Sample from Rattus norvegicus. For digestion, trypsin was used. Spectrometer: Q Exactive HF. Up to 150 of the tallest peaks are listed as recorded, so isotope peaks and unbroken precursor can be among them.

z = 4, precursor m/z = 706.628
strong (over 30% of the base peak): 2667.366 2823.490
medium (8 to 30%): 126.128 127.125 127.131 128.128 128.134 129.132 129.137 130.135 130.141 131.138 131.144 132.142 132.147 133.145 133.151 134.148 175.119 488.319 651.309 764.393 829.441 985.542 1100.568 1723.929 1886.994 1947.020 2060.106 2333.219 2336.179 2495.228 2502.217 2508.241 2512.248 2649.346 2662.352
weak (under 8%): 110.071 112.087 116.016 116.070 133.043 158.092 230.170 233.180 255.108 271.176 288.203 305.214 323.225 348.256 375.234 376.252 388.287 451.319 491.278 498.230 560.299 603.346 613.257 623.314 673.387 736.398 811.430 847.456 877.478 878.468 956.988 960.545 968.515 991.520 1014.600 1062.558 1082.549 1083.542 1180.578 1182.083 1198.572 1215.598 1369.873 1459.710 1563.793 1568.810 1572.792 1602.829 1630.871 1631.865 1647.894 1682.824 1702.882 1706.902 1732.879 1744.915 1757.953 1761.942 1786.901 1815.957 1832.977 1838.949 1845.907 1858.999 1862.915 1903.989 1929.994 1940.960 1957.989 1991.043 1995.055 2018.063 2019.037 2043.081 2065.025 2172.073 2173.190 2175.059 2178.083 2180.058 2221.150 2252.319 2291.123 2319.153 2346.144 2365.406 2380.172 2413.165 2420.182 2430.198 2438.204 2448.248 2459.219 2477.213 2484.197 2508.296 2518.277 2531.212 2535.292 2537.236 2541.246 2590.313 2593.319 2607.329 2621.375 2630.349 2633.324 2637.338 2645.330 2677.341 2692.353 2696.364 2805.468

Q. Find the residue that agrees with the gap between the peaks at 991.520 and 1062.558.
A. Gap: 71.038 | Match: alanine (A) | Residue mass: 71.037

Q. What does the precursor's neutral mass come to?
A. 2822.483 Da, the result of (m/z minus 1.00728) times 4.

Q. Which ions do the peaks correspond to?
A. 112.087 R-NH3 immonium, 126.128 reporter ion, 127.125 reporter ion, 127.131 reporter ion, 128.128 reporter ion, 128.134 reporter ion, 129.132 reporter ion, 129.137 reporter ion, 130.135 reporter ion, 130.141 reporter ion, 131.138 reporter ion, 131.144 reporter ion, 132.142 reporter ion, 132.147 reporter ion, 133.043 C(cam) immonium, 133.145 reporter ion, 133.151 reporter ion, 134.148 reporter ion, 158.092 y1-NH3, 175.119 y1, 271.176 y2-NH3, 288.203 y2, 305.214 cleaved tag, 348.256 a1, 375.234 y3, 376.252 b1, 488.319 y4, 491.278 b2, 498.230 internal DRPE, 603.346 y5, 623.314 a3, 651.309 b3, 736.398 a4, 764.393 b4, 811.430 y7-H2O, 829.441 y7, 877.478 b5, 968.515 y8-NH3, 985.542 y8, 991.520 b6, 1062.558 b7, 1082.549 y9-H2O, 1083.542 y9-NH3, 1100.568 y9, 1198.572 y10-NH3, 1215.598 y10, 1630.871 y11-NH3, 1631.865 y11-NH3 isotope, 1647.894 y11, 1706.902 b10-NH3, 1723.929 b10, 1744.915 y12-NH3, 1761.942 y12, 1815.957 y13-NH3, 1832.977 y13, 1838.949 b11, 1929.994 y14-NH3, 1947.020 y14, 1995.055 b12, 2043.081 y15-NH3, 2060.106 y15, 2173.190 y16, 2221.150 b14, 2319.153 b15-NH3, 2333.219 y17, 2336.179 b15, 2448.248 y18, 2518.277 b17-H2O, 2823.490 p

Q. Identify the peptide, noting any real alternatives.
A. (tmtpro)-ADC(cam)IINANK(tmtpro)DDRPEDLSLR
Match confidence: 0.99

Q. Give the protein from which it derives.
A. Afamin (Afm, P36953), residues 311 to 329.

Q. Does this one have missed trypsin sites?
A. Uncut after K9; total 1.

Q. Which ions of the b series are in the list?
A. b1, b2, b3, b4, b5, b6, b7, b10, b11, b12, b14 and b15.

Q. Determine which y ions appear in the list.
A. y1, y2, y3, y4, y5, y7, y8, y9, y10, y11, y12, y13, y14, y15, y16, y17 and y18.